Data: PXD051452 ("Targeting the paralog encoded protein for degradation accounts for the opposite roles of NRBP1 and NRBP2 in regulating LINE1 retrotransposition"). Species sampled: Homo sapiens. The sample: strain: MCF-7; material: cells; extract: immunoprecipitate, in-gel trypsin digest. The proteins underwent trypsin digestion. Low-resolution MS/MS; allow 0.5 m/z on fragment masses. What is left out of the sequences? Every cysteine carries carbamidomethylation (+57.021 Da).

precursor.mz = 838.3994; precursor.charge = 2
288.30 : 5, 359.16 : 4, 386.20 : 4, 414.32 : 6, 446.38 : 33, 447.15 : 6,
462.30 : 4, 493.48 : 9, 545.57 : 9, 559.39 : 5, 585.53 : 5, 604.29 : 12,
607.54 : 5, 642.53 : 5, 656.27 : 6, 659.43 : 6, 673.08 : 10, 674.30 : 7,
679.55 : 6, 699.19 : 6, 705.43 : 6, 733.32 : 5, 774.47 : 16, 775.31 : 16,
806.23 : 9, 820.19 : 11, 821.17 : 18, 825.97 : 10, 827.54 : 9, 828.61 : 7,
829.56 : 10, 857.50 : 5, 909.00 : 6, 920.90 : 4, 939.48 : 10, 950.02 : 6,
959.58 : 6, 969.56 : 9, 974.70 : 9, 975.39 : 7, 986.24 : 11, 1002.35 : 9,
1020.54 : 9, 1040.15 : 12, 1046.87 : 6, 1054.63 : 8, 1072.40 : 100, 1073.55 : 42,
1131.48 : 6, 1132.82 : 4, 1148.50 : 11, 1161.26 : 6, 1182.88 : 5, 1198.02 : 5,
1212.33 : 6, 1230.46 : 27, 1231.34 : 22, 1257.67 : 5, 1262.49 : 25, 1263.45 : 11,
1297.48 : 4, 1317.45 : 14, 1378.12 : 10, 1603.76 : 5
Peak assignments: 359.16 y3, 446.38 y4, 674.30 y6, 775.31 y7, 975.39 y9, 1072.40 y10, 1262.49 y11, 774.47 y14++, 604.29 b6, 1002.35 b10, 1131.48 b11, 1230.46 b12, 1317.45 b13, 656.27 y6-H2O, 1212.33 b12-H2O, 386.20 a5, 829.56 precursor-H2O++, 1073.55 y10 isotope, 1231.34 b12 isotope, 1263.45 y11 isotope
Match: AGGLDW[Trp->Kynurenin]PEATEVSPSR
Conf.: 0.90
Modified residues: oxidation to kynurenine on W6
Molecular formula: C71H110N20O27
Calculated monoisotopic mass: 1674.7849 Da
Bond coverage: 9 of 15
Protein match: Plakophilin-3 (PKP3, Q9Y446)
Location: 226-241